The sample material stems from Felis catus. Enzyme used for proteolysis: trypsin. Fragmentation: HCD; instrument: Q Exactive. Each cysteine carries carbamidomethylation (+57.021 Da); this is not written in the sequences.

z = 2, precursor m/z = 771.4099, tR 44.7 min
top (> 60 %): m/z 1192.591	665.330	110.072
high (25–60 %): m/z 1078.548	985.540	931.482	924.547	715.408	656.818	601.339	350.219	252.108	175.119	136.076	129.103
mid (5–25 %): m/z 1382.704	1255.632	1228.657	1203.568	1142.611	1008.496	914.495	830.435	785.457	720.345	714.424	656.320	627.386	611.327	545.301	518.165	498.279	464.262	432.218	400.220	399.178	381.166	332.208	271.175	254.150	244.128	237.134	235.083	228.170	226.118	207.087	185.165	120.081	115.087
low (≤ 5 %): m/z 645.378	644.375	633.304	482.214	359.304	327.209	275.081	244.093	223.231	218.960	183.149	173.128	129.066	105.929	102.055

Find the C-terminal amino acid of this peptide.
Arginine [R].

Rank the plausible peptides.
#1 LVHNFTDAVIQER (secure)

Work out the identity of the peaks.
102.06 imm E, 110.07 imm H, 120.08 imm F, 175.12 y1, 185.17 a2, 237.13 internal-VH, 252.11 internal-HN, 332.21 b3-H2O, 350.22 b3, 399.18 internal-HNF, 432.22 y3, 464.26 b4, 545.30 y4, 611.33 b5, 644.38 y5, 656.32 y11-H2O++, 656.82 y11-NH3++, 665.33 y11++, 715.41 y6, 830.44 y7, 931.48 y8, 1078.55 y9, 1192.59 y10

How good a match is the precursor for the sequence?
Error +3.5 ppm vs. calculated m/z 771.4072.

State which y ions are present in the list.
y1, y3, y4, y5, y6, y7, y8, y9, y10 and y11.

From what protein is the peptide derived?
Cytochrome P450 family 4 subfamily F member 3 (CYP4F3, A0ABI8AG90), residues 260 to 272.